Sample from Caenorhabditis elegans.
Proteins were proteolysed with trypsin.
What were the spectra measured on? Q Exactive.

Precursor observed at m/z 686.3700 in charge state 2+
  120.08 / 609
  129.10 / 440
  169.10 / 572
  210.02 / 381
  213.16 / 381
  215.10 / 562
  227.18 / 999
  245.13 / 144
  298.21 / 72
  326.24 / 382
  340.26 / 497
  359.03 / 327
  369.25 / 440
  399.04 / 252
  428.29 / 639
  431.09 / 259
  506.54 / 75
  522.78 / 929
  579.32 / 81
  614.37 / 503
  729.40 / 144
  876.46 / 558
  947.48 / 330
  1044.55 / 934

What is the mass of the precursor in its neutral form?
1370.725 Da. Working: subtract the proton mass 1.00728 from the m/z, then multiply by 2.

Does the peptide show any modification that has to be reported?
Negative.

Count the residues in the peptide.
A total of 12 residues.

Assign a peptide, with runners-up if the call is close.
VDIPAFDWPIAK [0.99]

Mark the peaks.
120.08 F immonium
129.10 y1-H2O
169.10 int PA
215.10 b2
428.29 y4
522.78 y9^2+
579.32 y10^2+
614.37 y5
729.40 y6
876.46 y7
947.48 y8
1044.55 y9

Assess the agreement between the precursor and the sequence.
The calculated m/z comes out at 686.3690, for an error of +1.5 ppm.